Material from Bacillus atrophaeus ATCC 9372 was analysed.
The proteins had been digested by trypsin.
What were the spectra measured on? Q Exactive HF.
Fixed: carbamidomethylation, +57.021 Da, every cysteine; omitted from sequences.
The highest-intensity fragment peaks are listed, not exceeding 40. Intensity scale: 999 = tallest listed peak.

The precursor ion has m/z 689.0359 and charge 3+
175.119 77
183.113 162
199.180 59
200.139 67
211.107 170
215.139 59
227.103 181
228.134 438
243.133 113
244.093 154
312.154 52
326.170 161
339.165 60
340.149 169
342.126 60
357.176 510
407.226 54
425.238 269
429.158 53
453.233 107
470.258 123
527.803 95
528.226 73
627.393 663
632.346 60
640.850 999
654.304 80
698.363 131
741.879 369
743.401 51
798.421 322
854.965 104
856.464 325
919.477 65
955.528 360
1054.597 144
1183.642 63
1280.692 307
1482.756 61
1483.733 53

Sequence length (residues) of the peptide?
Residues: 18.

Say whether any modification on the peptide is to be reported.
None to report.

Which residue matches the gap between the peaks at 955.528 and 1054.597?
The gap equals 99.069 and corresponds to valine (V), which has a residue mass of 99.068.

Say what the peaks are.
175.119 -> y(1) | 200.139 -> a(2) | 211.107 -> b(2)-NH3 | 215.139 -> int EL-CO | 227.103 -> int PE | 228.134 -> b(2) | 243.133 -> int EL | 244.093 -> int NE | 326.170 -> int PEV | 339.165 -> b(3)-H2O | 340.149 -> b(3)-NH3 | 342.126 -> int DPE | 357.176 -> b(3) | 425.238 -> int PEVV | 429.158 -> int SDPE | 453.233 -> b(4)-NH3 | 470.258 -> b(4) | 527.803 -> y(9)++ | 627.393 -> y(5) | 640.850 -> y(11)++ | 654.304 -> int PEVVND | 698.363 -> y(12)++ | 741.879 -> y(13)++ | 798.421 -> y(14)++ | 854.965 -> y(15)++ | 856.464 -> y(7) | 919.477 -> y(16)++ | 955.528 -> y(8) | 1054.597 -> y(9) | 1183.642 -> y(10) | 1280.692 -> y(11) | 1482.756 -> y(13)

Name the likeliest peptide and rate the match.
{"LNELLSDPEVVNDPNKLR": "very high"}

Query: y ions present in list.
y1, y5, y7, y8, y9, y10, y11, y12, y13, y14, y15 and y16.